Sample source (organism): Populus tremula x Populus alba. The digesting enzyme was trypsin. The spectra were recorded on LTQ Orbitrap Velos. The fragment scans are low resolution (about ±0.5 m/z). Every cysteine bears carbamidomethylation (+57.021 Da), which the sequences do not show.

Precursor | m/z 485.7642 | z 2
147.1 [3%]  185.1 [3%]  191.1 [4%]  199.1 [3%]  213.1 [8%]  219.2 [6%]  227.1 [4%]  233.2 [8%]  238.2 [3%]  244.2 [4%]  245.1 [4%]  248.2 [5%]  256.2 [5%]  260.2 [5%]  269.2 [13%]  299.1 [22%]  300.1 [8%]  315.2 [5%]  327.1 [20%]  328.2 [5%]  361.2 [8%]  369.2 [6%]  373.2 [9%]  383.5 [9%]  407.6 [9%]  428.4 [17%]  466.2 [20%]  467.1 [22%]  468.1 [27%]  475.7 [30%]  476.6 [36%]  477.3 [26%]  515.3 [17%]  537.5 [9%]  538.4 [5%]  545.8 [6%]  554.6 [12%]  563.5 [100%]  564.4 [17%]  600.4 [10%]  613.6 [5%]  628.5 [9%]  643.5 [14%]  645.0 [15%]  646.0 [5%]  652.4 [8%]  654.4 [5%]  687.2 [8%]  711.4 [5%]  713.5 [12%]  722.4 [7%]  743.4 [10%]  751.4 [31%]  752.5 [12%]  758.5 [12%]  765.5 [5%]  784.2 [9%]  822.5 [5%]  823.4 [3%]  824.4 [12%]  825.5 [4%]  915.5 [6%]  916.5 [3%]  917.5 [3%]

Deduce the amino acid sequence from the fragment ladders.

Precursor m/z 485.7642, charge 2+, neutral mass 969.514 Da.

Series: y; read from: C-terminus; start: water plus a proton (19.018):
y1 147.1: +128.1 = K/Q
y2 260.2: +113.1 = L/I
y3 373.2: +113.0 = L/I
y5 515.3: +142.1 = a mass that would fit A + A
y6 643.5: +128.2 = K/Q
y7 758.5: +115.0 = D
Gap from the last y ion to MH+: 212.0 = a gap that may be D + P, or L/I + V (this step gives no order)

b series, read from the N-terminus, starting from a proton (1.007):
b2 213.1: +212.1 = a gap that may be D + P, or L/I + V (this step gives no order)
b ion 711.4: +498.3 = a stretch of undetermined residues
b ion 824.4: +113.0 = L/I
Mass difference, last b ion to MH+ minus H2O: 128.1 = K/Q

Together the steps give [212.1]D(K/Q)[142.1]LL(K/Q), with each open stretch written as its mass. L stands for leucine or isoleucine, which have the same mass.

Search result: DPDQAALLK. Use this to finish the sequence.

Gap 212.1 -> DP (212.080)
Gap 142.1 -> AA (142.074)
Total: 969.513 Da calculated, 969.514 Da from the precursor.

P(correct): 0.99
Ion assignments: y1 at 147.1; a2 at 185.1; b2 at 213.1; y2 at 260.2; y3 at 373.2; y8++ at 428.4; parent-H2O++ at 476.6; y5 at 515.3; y6 at 643.5; b7 at 711.4; y7 at 758.5; b8 at 824.4; b8 iso1 at 825.5